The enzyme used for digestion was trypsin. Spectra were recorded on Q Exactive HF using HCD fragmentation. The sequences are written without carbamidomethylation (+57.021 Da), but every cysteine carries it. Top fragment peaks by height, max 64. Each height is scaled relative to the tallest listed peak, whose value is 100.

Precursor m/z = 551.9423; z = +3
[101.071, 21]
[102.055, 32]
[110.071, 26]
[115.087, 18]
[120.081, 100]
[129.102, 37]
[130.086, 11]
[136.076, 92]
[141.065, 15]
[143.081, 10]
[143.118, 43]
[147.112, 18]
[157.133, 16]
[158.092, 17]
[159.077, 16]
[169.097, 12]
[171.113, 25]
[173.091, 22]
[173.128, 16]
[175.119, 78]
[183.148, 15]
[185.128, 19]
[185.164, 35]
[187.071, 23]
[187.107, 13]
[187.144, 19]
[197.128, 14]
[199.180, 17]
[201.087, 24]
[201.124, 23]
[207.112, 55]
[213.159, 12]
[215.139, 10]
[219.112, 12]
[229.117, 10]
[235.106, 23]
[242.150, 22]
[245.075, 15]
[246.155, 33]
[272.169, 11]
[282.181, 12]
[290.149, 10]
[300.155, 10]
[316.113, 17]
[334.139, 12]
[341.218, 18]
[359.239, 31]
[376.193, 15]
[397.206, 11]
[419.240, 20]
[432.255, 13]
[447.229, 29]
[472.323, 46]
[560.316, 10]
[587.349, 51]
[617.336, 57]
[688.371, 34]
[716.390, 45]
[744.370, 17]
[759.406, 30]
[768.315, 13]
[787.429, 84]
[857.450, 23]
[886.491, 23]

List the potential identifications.
AYEDFAAVAEDLIAR (prob. 0.99)

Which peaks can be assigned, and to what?
102.055: immonium E, 115.087: AA-CO internal, 120.081: immonium F, 136.076: immonium Y, 143.081: AA internal, 143.118: AV-CO internal, 157.133: IA-CO internal, 158.092: y1-NH3, 171.113: AV internal, 173.091: AE-CO internal, 175.119: y1, 185.128: IA internal, 201.087: AE internal, 201.124: DL-CO internal, 207.112: a2, 219.112: FA internal, 229.117: DL internal, 235.106: b2, 242.150: AAV internal, 245.075: ED internal, 246.155: y2, 290.149: FAA internal, 300.155: VAE internal, 316.113: AED internal, 334.139: DFA internal, 359.239: y3, 472.323: y4, 587.349: y5, 716.390: y6, 768.315: b7, 787.429: y7, 886.491: y8